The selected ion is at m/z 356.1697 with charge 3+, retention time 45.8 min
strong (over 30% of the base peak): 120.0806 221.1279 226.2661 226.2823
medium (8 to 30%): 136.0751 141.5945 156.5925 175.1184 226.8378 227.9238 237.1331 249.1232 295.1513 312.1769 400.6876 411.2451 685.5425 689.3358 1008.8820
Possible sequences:
  TFEDYVHR - 99%
PTMs: none; Formula: C48H67N13O15; Mass error: -0.6 ppm; Cleavages seen: 5 of 7; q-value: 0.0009; Source protein: RNA helicase (CHLRE_03g158750v5, A0A2K3DW82); Protein positions: 455-462; Taxon: Chlamydomonas reinhardtii; Precursor neutral mass: 1065.487 Da; Order taken from the database: T1-F2, D4-Y5
Annotation:
F immonium 120.0806
Y immonium 136.0751
y2++ 156.5925
y1 175.1184
a2 221.1279
VH internal 237.1331
b2 249.1232
y2-NH3 295.1513
y2 312.1769
y6-H2O++ 400.6876
y3 411.2451
y5 689.3358

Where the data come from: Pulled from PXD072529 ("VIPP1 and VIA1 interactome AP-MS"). Species in the dataset: Synechocystis sp. PCC 6803 and Chlamydomonas reinhardtii. Sample conditions: extract: co-immunoprecipitation eluate, in-gel trypsin digest. Peptides were produced with trypsin as the protease. How were the ions fragmented? By HCD.